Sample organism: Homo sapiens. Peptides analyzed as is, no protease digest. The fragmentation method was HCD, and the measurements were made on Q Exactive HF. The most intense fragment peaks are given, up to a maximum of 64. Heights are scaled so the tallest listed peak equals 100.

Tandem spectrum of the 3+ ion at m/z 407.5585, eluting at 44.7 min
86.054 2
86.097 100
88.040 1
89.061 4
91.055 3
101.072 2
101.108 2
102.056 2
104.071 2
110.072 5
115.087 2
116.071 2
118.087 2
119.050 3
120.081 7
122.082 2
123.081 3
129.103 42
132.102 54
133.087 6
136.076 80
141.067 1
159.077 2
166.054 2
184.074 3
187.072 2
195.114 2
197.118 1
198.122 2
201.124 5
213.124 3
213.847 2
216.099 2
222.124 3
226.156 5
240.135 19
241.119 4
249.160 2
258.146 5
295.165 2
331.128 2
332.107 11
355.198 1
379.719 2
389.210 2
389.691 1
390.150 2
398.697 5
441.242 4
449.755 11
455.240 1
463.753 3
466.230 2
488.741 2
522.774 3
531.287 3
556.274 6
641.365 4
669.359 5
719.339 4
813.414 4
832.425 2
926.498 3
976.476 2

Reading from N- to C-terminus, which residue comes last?
Leucine or isoleucine (L/I)

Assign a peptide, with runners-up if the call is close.
KEPKSQDIYL (0.99)

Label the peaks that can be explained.
86.10 is Imm-L/I; 88.04 is Imm-D; 101.07 is Imm-Q; 101.11 is a1; 102.06 is Imm-E; 132.10 is y1; 136.08 is Imm-Y; 216.10 is internal-SQ; 226.16 is internal-PK; 240.14 is b2-H2O; 241.12 is b2-NH3; 258.15 is b2; 295.17 is y2; 331.13 is internal-SQD; 355.20 is b3; 398.70 is b7-NH3++; 455.24 is b8-NH3++; 463.75 is b8++; 556.27 is internal-PKSQD; 669.36 is internal-PKSQDI; 813.41 is b7; 926.50 is b8